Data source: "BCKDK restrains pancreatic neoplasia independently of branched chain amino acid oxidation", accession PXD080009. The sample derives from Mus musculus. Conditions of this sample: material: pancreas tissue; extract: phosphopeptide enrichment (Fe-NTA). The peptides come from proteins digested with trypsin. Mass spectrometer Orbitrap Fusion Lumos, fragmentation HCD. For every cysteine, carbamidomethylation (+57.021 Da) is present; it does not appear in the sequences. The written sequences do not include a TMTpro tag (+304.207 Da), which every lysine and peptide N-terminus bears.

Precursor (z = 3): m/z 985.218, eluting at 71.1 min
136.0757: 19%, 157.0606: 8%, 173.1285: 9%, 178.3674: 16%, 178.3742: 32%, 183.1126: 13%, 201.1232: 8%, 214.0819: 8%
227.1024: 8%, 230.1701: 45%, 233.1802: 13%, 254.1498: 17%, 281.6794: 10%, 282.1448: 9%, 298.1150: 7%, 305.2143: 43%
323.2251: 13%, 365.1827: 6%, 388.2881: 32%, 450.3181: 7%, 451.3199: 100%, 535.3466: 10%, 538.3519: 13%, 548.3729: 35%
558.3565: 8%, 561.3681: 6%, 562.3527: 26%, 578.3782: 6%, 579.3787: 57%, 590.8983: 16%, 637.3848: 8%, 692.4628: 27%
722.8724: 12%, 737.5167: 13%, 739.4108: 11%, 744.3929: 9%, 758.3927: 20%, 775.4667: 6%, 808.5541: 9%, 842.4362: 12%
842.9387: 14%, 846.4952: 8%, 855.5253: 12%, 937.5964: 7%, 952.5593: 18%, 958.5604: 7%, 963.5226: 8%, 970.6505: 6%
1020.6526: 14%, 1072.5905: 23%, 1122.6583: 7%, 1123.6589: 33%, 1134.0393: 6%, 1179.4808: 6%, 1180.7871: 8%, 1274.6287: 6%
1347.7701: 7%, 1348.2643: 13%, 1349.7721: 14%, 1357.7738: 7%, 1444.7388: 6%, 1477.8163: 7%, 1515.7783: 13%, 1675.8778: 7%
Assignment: KAEGEPQEES[Phospho]PLKSK
Confidence: very high
Formula: C102[13C]28H218N23[15N]8O42P
Intensity explained: 30%
Bond coverage: 9 of 14
Protein match: Bcl-2-associated transcription factor 1 (Bclaf1, Q8K019)
Position in protein: 168-182
Taxon: Mus musculus
Neutral mass: 2952.632 Da
Matched peaks: 451.3199 (y1), 305.2143 (whole tag), 1123.6589 (b5), 952.5593 (p-H3PO4^3+), 590.8983 (y5^2+), 538.3519 (y2), 737.5167 (b1), 739.4108 (b8^2+), 808.5541 (b2), 1180.7871 (y5), 1675.8778 (b10-H3PO4), 937.5964 (b3), 1477.8163 (b8), 970.6505 (y3)